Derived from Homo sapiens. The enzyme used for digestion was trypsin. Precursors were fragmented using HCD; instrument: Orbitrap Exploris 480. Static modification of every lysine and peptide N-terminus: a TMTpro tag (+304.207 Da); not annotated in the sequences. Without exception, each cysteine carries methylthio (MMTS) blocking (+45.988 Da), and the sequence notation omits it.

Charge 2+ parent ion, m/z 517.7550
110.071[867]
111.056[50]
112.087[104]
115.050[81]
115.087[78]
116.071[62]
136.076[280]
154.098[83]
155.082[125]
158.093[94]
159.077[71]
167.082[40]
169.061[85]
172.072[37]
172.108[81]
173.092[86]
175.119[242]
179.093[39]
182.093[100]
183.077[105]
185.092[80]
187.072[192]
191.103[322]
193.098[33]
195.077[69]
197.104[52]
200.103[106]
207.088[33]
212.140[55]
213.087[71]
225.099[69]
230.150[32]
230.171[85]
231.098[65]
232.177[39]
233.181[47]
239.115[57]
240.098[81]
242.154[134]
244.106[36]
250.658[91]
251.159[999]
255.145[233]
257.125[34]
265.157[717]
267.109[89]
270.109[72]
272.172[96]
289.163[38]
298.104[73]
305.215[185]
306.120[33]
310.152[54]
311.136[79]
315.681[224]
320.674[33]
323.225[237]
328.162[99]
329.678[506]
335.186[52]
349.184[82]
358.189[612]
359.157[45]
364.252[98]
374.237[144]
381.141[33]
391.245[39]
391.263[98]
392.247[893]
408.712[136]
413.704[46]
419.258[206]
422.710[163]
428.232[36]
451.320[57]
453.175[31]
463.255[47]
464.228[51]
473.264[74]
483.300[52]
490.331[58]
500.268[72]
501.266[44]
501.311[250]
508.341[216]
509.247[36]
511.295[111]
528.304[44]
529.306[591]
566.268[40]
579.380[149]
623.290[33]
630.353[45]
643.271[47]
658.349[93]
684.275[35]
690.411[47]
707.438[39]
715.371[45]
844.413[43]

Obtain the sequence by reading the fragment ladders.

The precursor has m/z 517.7550 and charge 2+, which gives a neutral mass of 1033.495 Da.

Reading from the N-terminal end, the b series starts at a proton (1.007):
b1 392.247: +391.240 = S with the terminal +304.21
b2 529.306: +137.059 = H
b3 658.349: +129.043 = E
b4 715.371: +57.022 = G
b5 844.413: +129.042 = E
The gap from the last b ion to the whole peptide (MH+, less water) is 172.08, which corresponds to maybe A + T; order not shown

That gives SHEGE[172.08 Da]; these steps do not settle the rest.

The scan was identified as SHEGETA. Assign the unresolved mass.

- TA: calculated 172.085, observed 172.08
The peptide's calculated mass is 1033.500 Da.

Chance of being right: 0.85
What each peak is: b1 (392.247) | immonium H (110.071) | b4++ (358.189) | b2 (529.306) | y2 (191.103) | a2 (501.311) | whole tag (305.215) | b5++ (422.710) | b2-H2O (511.295) | a1 (364.252) | b3 (658.349) | y2-H2O (173.092) | b4-H2O++ (349.184) | b6-H2O++ (464.228) | y6 (643.271) | b5-H2O++ (413.704) | y4-H2O (359.157) | a3 (630.353) | b4 (715.371) | b5 (844.413) | precursor-NH3++ (509.247) | internal HEGE (453.175)